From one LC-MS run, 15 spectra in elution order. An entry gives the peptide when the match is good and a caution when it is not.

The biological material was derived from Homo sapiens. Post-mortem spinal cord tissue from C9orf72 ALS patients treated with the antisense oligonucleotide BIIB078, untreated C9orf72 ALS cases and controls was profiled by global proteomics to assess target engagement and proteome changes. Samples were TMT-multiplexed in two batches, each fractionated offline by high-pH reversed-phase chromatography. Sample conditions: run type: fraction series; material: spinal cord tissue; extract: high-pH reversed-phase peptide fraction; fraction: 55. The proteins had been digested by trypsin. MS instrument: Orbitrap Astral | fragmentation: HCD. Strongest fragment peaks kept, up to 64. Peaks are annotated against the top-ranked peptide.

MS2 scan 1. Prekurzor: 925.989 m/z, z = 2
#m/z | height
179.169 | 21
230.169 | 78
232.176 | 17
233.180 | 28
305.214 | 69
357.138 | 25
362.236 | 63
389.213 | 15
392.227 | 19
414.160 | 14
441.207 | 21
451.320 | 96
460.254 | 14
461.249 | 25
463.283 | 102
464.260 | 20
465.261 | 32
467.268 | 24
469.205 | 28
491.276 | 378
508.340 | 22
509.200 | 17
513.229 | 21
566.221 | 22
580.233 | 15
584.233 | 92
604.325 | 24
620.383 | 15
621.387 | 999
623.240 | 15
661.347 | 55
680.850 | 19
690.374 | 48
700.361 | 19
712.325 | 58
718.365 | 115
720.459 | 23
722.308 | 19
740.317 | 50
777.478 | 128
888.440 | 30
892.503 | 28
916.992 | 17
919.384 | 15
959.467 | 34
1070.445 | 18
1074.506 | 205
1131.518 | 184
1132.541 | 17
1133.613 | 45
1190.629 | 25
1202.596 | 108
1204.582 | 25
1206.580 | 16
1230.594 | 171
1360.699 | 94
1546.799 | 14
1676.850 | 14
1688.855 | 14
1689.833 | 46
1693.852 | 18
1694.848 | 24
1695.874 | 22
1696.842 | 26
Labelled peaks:
y1: 451.320
y2: 508.340
y3: 621.387
y4: 720.459
y5: 777.478
y6: 892.503
y9: 1133.613
y10: 1190.629
y12: 1360.699
y12^2+: 680.850
b1: 362.236
b2: 491.276
b3: 604.325
b4: 661.347
b5: 718.365
b7: 888.440
b8: 959.467
b9: 1074.506
b10: 1131.518
b11: 1230.594
b5-H2O: 700.361
a2: 463.283
a5: 690.374
a11: 1202.596
precursor-H2O^2+: 916.992
internal-EP[+15.9949]GG: 357.138
internal-P[+15.9949]GADG: 414.160
internal-P[+15.9949]GGP[+15.9949]GA: 469.205
internal-P[+15.9949]GADGV: 513.229
tag ion: 305.214
Top candidate: [+304.2071]-GEP[+15.9949]GGP[+15.9949]GADGVP[+15.9949]GK[+304.2071]
P(correct): 75%

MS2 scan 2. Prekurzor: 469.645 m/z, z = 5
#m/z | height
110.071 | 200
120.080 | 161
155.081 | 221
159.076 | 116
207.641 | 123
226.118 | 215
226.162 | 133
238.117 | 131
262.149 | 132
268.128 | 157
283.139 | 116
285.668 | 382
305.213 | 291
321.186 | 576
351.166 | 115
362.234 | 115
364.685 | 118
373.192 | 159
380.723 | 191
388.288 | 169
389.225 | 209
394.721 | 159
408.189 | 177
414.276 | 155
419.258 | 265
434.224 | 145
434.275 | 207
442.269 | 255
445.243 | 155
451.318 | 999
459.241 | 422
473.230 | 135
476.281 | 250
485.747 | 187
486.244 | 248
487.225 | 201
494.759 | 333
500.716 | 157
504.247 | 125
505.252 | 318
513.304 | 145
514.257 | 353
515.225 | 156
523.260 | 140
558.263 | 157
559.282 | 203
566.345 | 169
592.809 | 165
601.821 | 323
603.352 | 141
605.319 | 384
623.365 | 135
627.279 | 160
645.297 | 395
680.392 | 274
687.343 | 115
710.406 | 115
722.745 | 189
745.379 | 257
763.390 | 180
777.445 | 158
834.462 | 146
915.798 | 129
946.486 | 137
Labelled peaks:
y1: 451.318
y1^2+: 226.162
y2: 566.345
y3: 623.365
y4: 680.392
y5: 777.445
y5^2+: 389.225
y6: 834.462
y10^2+: 601.821
b1: 419.258
b2: 476.281
b3: 605.319
b5: 763.390
y10-H2O^2+: 592.809
b5-H2O: 745.379
internal-GPP[+15.9949]: 268.128
internal-GPQ: 283.139
tag ion: 305.213
Top candidate: [+304.2071]-NGETGPQGPP[+15.9949]GPTGPGGDK[+304.2071]
P(correct): 65%

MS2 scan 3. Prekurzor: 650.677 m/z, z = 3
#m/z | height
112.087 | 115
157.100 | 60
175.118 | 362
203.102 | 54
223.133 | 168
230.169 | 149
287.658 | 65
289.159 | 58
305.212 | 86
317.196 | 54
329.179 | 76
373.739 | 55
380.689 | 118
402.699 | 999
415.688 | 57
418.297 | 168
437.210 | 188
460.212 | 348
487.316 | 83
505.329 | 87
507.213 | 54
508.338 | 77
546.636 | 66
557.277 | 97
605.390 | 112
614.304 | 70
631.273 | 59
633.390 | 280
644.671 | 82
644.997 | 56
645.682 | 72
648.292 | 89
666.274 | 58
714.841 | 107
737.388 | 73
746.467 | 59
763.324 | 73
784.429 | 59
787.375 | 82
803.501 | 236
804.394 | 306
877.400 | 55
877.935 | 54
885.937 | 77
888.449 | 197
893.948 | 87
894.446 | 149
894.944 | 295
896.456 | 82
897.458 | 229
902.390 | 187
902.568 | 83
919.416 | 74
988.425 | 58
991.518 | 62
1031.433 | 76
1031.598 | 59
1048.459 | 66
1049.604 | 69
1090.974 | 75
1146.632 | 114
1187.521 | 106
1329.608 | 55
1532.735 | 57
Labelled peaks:
y1: 175.118
y3^2+: 223.133
y4^2+: 287.658
y6: 804.394
y6^2+: 402.699
y7: 919.416
y7^2+: 460.212
y8: 1048.459
y13: 1532.735
b1: 418.297
b2: 505.329
b3: 633.390
b4: 746.467
b5: 803.501
b6: 902.568
b7: 1031.598
b8: 1146.632
b13^2+: 888.449
y4-NH3: 557.277
y6-NH3: 787.375
y7-NH3: 902.390
y8-NH3: 1031.433
y10-NH3: 1187.521
y12-NH3^2+: 714.841
b2-H2O: 487.316
a3: 605.390
precursor-H2O^3+: 644.671
precursor-NH3^3+: 644.997
internal-SQI: 329.179
Imm-R-NH3: 112.087
tag ion: 305.212
Top candidate: [+304.2071]-LSQIGVEN[+0.9840]TEENRR
P(correct): 99%
Mods: a TMTpro tag on the N-terminus and deamidation on N8; Calculated monoisotopic mass: 1949.0139 Da; Backbone bonds with an ion: 11 of 13; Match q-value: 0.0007; Residues whose order the peaks leave open: T9-E10, N12-R13

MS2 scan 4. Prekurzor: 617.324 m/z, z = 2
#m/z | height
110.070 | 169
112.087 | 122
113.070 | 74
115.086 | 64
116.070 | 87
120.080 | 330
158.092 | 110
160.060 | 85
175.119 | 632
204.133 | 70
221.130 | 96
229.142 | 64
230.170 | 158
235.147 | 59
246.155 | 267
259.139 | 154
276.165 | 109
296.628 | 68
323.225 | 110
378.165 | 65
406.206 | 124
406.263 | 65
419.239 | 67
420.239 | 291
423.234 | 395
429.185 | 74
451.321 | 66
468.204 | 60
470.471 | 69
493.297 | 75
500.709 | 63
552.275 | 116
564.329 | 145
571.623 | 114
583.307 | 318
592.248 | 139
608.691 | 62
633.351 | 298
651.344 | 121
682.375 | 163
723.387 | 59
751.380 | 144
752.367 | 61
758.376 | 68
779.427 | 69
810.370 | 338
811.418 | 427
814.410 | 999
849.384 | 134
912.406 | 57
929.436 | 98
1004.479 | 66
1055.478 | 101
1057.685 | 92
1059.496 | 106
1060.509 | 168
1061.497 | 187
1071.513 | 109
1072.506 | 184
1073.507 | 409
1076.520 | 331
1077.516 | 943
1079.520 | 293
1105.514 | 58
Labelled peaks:
y1: 175.119
y2: 276.165
y3: 423.234
y4: 552.275
y5: 651.344
y6: 814.410
b1: 420.239
b2: 583.307
b3: 682.375
b4: 811.418
y1-NH3: 158.092
y2-NH3: 259.139
y3-NH3: 406.206
internal-EFT: 378.165
Imm-R-NH3: 112.087
Imm-F: 120.080
Top candidate: [+304.2071]-DYVEFTR
P(correct): 99%
Mods: a TMTpro tag on the N-terminus; Calculated monoisotopic mass: 1232.6362 Da; Backbone bonds with an ion: 6 of 6; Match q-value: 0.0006; Residues whose order the peaks leave open: none

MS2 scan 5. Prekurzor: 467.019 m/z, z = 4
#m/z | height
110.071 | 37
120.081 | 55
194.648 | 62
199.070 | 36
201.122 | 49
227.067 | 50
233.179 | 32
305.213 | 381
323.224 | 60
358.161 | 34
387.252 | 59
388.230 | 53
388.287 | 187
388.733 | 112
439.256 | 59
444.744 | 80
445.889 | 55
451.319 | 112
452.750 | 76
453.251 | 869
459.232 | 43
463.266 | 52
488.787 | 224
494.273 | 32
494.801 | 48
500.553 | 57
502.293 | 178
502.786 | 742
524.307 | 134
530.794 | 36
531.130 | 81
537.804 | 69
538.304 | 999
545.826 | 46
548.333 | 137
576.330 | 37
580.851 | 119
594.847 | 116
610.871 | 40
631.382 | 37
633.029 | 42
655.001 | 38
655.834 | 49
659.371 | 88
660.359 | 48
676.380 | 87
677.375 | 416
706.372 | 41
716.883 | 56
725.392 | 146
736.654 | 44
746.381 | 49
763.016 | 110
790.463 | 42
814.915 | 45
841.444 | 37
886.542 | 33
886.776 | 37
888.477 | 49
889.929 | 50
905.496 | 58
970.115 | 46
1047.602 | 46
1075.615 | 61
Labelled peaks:
y1: 451.319
y2: 548.333
y3: 677.375
y4: 790.463
b4^2+: 388.733
b5: 905.496
b5^2+: 453.251
b6^2+: 502.786
b7: 1075.615
b7^2+: 538.304
b8^2+: 594.847
b9^2+: 659.371
b3-NH3: 660.359
b5-NH3: 888.477
b5-NH3^2+: 444.744
b6-NH3^2+: 494.273
a7: 1047.602
internal-ED[-18.0106]-CO: 199.070
internal-TV: 201.122
internal-ED[-18.0106]: 227.067
tag ion: 305.213
Top candidate: [+304.2071]-RDTVEVALED[-18.0106]K[+304.2071]
P(correct): 85%
Alternative assignments: [+304.2071]-RDTVEVALE[-18.0106]DK[+304.2071] - 5%
The site of the modification is ambiguous.
Mods: a TMTpro tag on the N-terminus, dehydration on D10 and a TMTpro tag on K11; Calculated monoisotopic mass: 1864.0551 Da; Backbone bonds with an ion: 7 of 10; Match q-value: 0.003; Residues whose order the peaks leave open: R1-V4

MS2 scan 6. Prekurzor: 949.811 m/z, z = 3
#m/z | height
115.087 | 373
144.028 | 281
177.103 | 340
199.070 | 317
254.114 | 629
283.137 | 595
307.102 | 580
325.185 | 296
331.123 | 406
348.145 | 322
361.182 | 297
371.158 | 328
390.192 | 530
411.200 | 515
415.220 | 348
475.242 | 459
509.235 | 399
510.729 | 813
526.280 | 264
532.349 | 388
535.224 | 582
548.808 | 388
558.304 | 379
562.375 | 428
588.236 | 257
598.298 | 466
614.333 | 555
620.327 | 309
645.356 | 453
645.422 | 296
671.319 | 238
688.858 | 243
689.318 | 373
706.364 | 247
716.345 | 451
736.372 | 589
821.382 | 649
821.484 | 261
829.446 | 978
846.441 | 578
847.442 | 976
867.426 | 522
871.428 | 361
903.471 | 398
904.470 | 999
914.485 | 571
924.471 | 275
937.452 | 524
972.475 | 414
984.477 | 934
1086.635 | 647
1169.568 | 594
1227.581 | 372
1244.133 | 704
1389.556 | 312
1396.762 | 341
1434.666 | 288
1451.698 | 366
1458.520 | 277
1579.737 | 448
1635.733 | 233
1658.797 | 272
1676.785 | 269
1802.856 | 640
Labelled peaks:
y3: 361.182
y6: 614.333
y9: 871.428
y10: 984.477
y12: 1169.568
y15: 1451.698
y16: 1579.737
y17: 1676.785
y18^2+: 867.426
y20^2+: 972.475
b6: 847.442
b7: 904.470
b12: 1396.762
y14-NH3^2+: 689.318
y15-NH3: 1434.666
y17-H2O: 1658.797
b5-H2O: 716.345
b6-H2O: 829.446
internal-GPLG: 325.185
internal-P[+15.9949]GEA: 371.158
internal-QGPQ: 411.200
Top candidate: [+304.2071]-GDP[+15.9949]GSLGPLGPQGPQGQP[+15.9949]GEAGPVGER
P(correct): 35%

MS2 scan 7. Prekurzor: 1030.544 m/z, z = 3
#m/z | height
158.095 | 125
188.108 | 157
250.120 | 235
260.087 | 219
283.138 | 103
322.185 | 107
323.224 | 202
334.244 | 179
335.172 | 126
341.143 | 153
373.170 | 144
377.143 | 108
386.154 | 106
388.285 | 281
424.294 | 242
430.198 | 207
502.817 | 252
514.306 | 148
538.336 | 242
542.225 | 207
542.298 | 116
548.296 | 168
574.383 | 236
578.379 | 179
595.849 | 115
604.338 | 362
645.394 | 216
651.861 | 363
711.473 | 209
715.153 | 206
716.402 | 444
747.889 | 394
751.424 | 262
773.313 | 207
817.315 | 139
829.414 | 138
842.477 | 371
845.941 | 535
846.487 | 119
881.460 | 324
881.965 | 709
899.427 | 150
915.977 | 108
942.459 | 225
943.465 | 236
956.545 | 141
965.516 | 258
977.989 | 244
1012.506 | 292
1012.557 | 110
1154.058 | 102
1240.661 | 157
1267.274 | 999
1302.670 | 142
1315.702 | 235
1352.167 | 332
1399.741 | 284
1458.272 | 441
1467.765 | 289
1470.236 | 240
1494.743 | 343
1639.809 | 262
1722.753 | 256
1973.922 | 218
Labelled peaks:
y3: 711.473
y6: 1012.557
y8: 1240.661
y13^2+: 829.414
b7^2+: 716.402
b10^2+: 845.941
b11^2+: 881.460
b16^2+: 1154.058
y13-H2O: 1639.809
b12-H2O^2+: 915.977
b11^2+ 13C: 881.965
Top candidate: [+304.2071]-K[+304.2071]HEADELSGDASVEDDAFIK[+304.2071] selected as M+1
P(correct): 60%

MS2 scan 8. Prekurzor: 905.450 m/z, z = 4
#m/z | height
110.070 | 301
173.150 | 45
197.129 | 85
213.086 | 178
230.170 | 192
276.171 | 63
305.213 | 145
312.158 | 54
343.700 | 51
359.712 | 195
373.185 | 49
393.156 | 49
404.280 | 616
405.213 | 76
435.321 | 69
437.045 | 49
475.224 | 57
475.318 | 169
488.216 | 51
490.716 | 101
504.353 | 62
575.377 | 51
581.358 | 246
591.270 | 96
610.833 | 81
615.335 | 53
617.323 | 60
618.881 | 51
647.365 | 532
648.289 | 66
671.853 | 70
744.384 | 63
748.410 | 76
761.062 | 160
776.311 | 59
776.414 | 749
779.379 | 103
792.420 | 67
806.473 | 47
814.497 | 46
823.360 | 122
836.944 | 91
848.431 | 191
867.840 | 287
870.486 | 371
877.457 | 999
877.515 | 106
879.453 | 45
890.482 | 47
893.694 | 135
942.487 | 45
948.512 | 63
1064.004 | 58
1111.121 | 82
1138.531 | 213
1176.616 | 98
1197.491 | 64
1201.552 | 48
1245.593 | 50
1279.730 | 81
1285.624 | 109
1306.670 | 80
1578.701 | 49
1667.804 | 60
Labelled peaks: no assignments
Top candidate: unidentified

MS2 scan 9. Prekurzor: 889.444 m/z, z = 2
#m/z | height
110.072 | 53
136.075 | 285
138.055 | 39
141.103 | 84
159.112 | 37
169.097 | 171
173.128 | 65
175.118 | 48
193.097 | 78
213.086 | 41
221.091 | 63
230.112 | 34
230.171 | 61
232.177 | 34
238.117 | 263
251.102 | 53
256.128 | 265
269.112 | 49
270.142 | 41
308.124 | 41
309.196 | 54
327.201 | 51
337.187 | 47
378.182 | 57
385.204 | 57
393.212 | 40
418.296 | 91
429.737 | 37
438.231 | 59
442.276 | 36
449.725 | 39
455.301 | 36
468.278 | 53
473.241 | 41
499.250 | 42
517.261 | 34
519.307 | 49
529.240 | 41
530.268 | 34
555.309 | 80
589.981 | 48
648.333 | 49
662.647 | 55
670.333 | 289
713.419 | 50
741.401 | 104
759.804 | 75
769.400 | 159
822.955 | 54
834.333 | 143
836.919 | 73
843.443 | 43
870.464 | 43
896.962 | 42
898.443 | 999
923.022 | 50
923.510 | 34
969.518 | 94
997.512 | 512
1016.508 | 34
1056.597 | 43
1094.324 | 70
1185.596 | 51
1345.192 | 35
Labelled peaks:
y2: 269.112
b1: 468.278
b2: 555.309
b3: 670.333
b4: 769.400
b5: 898.443
b6: 997.512
y2-H2O: 251.102
y3-H2O: 308.124
a6: 969.518
internal-PA-CO: 141.103
internal-PA: 169.097
internal-GY-CO: 193.097
internal-GY: 221.091
internal-PAS-H2O: 238.117
internal-PAS: 256.128
Imm-Y: 136.075
Top candidate: [+304.2071]-YSDVEVPASVTGYS
P(correct): 99%
Mods: a TMTpro tag on the N-terminus; Calculated monoisotopic mass: 1776.8743 Da; Backbone bonds with an ion: 7 of 13; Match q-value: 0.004; Residues whose order the peaks leave open: P7-G12, Y13-S14

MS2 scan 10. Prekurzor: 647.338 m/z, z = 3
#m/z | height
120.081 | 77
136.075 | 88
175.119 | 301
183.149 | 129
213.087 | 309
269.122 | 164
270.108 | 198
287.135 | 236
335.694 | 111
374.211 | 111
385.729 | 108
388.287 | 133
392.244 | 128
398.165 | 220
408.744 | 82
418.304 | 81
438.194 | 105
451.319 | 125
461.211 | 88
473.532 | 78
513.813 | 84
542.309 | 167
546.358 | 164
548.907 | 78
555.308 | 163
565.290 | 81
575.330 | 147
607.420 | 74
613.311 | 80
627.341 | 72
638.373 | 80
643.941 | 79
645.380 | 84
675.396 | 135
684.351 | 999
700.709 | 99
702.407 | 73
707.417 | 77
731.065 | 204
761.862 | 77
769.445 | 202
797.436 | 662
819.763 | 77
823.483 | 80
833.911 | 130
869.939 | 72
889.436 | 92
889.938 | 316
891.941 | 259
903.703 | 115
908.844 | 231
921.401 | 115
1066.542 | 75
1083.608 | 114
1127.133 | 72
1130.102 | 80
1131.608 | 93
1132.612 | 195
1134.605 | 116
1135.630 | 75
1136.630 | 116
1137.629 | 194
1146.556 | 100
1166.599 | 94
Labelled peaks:
y1: 175.119
y5: 575.330
y13^2+: 761.862
b1: 418.304
b2: 546.358
b3: 675.396
y8-NH3: 921.401
y8-NH3^2+: 461.211
Imm-F: 120.081
Top candidate: [+304.2071]-LQEVEVPEDFGPVR with a sodium ion in place of a proton (+21.982 Da); the site is not settled
P(correct): 35%

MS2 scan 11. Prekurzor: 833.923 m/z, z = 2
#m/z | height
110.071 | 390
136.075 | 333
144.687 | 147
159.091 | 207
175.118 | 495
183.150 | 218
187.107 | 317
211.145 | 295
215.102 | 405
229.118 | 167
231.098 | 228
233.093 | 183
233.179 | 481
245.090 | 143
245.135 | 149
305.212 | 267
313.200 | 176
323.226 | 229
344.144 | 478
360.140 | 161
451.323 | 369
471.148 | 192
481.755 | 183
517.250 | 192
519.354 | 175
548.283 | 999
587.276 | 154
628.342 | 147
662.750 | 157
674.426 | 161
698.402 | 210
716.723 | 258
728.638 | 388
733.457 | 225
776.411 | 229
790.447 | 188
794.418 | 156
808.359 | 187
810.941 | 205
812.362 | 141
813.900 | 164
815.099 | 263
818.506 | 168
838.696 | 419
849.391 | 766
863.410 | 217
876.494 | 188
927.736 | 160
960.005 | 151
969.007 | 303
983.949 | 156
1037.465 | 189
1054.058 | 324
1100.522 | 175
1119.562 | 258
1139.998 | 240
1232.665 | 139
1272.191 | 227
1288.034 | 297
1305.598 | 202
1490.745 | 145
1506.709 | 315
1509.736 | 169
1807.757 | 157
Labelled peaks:
y1: 175.118
y4: 548.283
y6: 849.391
y10: 1305.598
b7: 1119.562
Imm-W: 159.091
tag ion: 305.212
Top candidate: [+304.2071]-GIVEDWDLMER
P(correct): 98%
Mods: a TMTpro tag on the N-terminus; Calculated monoisotopic mass: 1665.8357 Da; Backbone bonds with an ion: 4 of 10; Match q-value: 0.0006; Residues whose order the peaks leave open: I2-D5, W6-D7, L8-E10

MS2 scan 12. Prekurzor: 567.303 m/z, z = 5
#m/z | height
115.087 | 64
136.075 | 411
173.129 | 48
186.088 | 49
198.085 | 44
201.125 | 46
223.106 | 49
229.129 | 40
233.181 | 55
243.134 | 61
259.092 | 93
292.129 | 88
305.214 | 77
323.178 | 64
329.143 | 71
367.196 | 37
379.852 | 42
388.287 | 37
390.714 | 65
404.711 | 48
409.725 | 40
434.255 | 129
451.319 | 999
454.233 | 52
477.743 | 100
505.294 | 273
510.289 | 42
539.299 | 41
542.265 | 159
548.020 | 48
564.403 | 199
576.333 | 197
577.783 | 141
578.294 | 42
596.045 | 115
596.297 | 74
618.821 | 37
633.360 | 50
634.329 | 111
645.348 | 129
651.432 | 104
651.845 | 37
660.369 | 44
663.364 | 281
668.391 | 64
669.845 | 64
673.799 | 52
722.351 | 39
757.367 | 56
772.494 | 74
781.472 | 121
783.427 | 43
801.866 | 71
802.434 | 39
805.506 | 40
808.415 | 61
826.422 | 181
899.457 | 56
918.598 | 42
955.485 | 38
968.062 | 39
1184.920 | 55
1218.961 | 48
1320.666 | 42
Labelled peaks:
y1: 451.319
y2: 564.403
y3: 651.432
b1: 434.255
b2: 505.294
b3: 576.333
b4: 663.364
b5: 826.422
y7-H2O^2+: 539.299
b4-H2O: 645.348
b5-H2O: 808.415
b10-H2O: 1320.666
internal-SL-CO: 173.129
internal-SL: 201.125
internal-LE: 243.134
internal-EE: 259.092
internal-YQ: 292.129
internal-QEA: 329.143
Imm-Y: 136.075
tag ion: 305.214
Top candidate: [+304.2071]-EAASYQEALARLEEEGQ[+0.9840]SLK[+304.2071] selected as M+1
P(correct): 85%
Mods: a TMTpro tag on the N-terminus, deamidation on Q17 and a TMTpro tag on K20; Calculated monoisotopic mass: 2830.4846 Da; Backbone bonds with an ion: 8 of 19; Residues whose order the peaks leave open: Q6-Q17

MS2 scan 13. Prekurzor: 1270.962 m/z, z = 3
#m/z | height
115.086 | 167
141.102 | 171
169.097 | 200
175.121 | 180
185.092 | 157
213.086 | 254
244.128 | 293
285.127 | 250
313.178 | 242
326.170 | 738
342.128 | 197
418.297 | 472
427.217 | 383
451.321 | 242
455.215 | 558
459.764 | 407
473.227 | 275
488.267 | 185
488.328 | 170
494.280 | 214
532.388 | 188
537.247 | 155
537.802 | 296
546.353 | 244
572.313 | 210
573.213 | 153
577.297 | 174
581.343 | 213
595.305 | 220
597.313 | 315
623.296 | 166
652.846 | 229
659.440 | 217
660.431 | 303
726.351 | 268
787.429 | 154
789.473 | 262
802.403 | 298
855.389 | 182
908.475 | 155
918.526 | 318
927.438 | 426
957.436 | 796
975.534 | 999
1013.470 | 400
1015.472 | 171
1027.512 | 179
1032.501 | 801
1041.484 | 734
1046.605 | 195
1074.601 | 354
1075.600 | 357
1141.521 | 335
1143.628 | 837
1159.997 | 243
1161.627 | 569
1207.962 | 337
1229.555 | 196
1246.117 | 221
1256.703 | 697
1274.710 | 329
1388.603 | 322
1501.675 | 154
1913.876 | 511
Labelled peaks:
y1: 175.121
y5: 597.313
y6: 726.351
y7: 855.389
y9: 1013.470
y11: 1141.521
y13: 1388.603
y14: 1501.675
y18: 1913.876
y18^2+: 957.436
y20^2+: 1041.484
b1: 418.297
b3: 660.431
b4: 789.473
b5: 918.526
b6: 975.534
b7: 1074.601
b8: 1161.627
b9: 1274.710
y8-NH3^2+: 455.215
b8-H2O: 1143.628
b9-H2O: 1256.703
a7: 1046.605
internal-PA-CO: 141.102
internal-PA: 169.097
internal-PD-CO: 185.092
internal-PD: 213.086
internal-GVS: 244.128
internal-LPD: 326.170
b7 13C: 1075.600
Top candidate: [+304.2071]-LLEEEGVSLPDLEPAPLDSLC[+57.0215]SGASAEEPTSHR selected as M+1
P(correct): 99%
Mods: a TMTpro tag on the N-terminus and carbamidomethylation on C21; Calculated monoisotopic mass: 3808.8638 Da; Backbone bonds with an ion: 18 of 32; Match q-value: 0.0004; Residues whose order the peaks leave open: L2-E3, P10-E13, P14-A15, P16-S19, C21-S22, G23-A24, S25-A26, P29-H32

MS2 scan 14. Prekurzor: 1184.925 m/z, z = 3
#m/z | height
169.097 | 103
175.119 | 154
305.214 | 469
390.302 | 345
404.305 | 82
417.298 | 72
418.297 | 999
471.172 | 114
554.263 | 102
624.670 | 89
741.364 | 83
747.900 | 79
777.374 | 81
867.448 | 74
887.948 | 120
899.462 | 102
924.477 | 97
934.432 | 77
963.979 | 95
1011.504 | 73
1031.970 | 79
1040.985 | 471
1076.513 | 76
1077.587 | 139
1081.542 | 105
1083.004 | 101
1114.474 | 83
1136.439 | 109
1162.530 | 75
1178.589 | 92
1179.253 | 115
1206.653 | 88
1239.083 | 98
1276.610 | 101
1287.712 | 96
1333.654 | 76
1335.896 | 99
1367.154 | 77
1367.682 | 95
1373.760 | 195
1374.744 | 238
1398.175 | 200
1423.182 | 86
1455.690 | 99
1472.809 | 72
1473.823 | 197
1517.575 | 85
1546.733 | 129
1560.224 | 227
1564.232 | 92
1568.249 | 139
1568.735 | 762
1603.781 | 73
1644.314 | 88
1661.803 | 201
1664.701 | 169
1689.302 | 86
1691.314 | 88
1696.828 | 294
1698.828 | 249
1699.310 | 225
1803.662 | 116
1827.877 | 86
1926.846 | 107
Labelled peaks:
y1: 175.119
y7: 867.448
y9: 1077.587
y12: 1373.760
y13: 1472.809
y18^2+: 1011.504
y22^2+: 1276.610
y27^2+: 1568.249
b1: 418.297
a1: 390.302
precursor-NH3^3+: 1179.253
internal-PEDE: 471.172
tag ion: 305.214
Top candidate: [+304.2071]-IPEDEIWQSEPESVDVPAQPITTTFLER, carrying a sodium ion in place of a proton (+21.982 Da) at an undetermined site
P(correct): 40%

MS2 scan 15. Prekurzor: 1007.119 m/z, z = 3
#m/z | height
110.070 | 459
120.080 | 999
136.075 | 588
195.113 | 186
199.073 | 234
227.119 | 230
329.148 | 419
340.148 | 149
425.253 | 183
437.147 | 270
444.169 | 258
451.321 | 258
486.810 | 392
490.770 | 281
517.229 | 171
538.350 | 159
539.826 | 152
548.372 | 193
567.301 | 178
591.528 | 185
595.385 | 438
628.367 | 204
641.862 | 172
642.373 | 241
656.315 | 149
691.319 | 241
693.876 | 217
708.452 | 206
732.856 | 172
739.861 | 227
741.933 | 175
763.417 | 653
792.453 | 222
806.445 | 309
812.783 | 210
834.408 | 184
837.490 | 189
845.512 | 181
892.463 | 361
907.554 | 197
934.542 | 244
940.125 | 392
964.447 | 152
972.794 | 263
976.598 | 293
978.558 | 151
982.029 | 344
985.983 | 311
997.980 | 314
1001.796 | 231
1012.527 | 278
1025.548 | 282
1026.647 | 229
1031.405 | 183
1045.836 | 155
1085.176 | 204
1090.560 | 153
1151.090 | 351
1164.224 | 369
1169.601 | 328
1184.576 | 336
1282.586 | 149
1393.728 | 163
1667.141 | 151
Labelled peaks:
y2: 329.148
y9: 1184.576
b4: 763.417
b5: 892.463
Imm-F: 120.080
Imm-Y: 136.075
Top candidate: [+304.2071]-VTEEEFC[+57.0215]EAFC[+57.0215]ELC[+57.0215]TRPEVYF
P(correct): 60%